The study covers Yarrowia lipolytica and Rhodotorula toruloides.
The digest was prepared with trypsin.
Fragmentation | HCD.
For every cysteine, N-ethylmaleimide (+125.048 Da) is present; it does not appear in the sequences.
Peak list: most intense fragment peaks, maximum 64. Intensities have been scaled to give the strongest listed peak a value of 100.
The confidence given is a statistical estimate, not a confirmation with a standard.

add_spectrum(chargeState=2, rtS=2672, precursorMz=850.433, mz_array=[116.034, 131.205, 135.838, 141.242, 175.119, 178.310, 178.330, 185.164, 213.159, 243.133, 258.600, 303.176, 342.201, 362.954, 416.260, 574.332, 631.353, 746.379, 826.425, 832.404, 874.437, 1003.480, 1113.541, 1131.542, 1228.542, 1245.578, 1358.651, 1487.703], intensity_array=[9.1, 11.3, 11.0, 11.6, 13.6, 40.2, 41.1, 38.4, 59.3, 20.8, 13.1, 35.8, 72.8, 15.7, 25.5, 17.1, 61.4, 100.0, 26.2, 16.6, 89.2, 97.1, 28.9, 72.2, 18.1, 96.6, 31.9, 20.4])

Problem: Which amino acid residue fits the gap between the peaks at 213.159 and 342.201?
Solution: Taking the difference yields 129.042, in agreement with glutamate (E), residue mass 129.043.

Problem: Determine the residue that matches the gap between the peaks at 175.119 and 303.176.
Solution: The step is 128.057; glutamine (Q) has residue mass 128.059 and matches it.

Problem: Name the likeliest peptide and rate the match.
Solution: VLELNQEQN[Deamidated]GSAIQR (confidence 0.99)

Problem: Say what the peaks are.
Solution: 175.119 -> y1, 185.164 -> a2, 213.159 -> b2, 243.133 -> int(LE), 303.176 -> y2, 342.201 -> b3, 416.260 -> y3, 574.332 -> y5, 631.353 -> y6, 746.379 -> y7, 826.425 -> b7, 874.437 -> y8, 1003.480 -> y9, 1113.541 -> y10-H2O, 1131.542 -> y10, 1228.542 -> y11-NH3, 1245.578 -> y11, 1358.651 -> y12, 1487.703 -> y13

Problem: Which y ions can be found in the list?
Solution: y1, y2, y3, y5, y6, y7, y8, y9, y10, y11, y12 and y13.

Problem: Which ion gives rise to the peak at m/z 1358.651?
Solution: m/z 1358.651 is identified as y12, representing the last 12 residues (LNQEQNGSAIQR), charge 1+.

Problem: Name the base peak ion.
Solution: The signal at m/z 746.379 is annotated y7: the last 7 residues (NGSAIQR), charge 1+.

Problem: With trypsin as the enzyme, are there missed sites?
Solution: There are none.